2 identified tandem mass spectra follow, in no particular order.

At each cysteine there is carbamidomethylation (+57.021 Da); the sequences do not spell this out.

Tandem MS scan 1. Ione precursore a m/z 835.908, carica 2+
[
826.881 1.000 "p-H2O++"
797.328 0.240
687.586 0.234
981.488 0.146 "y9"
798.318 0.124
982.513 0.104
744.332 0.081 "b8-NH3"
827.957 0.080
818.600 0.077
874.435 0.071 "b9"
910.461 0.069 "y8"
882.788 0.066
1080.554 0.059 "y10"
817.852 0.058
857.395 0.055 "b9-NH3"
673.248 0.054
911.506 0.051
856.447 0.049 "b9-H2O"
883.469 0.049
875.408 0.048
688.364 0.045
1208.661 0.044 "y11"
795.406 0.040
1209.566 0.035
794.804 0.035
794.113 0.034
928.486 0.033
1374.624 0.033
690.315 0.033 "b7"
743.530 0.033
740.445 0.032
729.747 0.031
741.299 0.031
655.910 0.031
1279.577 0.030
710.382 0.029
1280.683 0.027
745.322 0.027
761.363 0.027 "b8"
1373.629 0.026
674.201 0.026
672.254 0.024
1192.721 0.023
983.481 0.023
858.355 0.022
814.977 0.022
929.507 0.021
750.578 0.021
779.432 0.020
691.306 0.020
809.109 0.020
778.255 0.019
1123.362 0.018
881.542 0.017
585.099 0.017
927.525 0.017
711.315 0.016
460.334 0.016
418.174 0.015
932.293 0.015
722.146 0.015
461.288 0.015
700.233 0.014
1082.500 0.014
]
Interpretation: GNGYAQVAIGTDDVYK (very likely, 90%)
Backbone bonds with an ion: 5 of 15; Species: Ceratopteris richardii

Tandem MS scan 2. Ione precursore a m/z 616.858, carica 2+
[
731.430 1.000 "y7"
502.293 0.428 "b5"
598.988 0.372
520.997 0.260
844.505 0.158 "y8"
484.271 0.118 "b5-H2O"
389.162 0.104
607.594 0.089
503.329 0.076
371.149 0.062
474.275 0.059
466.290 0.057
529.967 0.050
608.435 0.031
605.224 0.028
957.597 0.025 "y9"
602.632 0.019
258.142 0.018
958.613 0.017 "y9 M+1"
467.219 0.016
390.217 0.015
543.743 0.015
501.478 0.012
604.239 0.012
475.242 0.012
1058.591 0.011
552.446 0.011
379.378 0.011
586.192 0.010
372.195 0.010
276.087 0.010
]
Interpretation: SSTLIPTSVSLK (very likely, 90%)
Backbone bonds with an ion: 3 of 11; Species: Ceratopteris richardii

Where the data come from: The material is from Ceratopteris richardii. Digestion protease: trypsin. The data come from Orbitrap Fusion.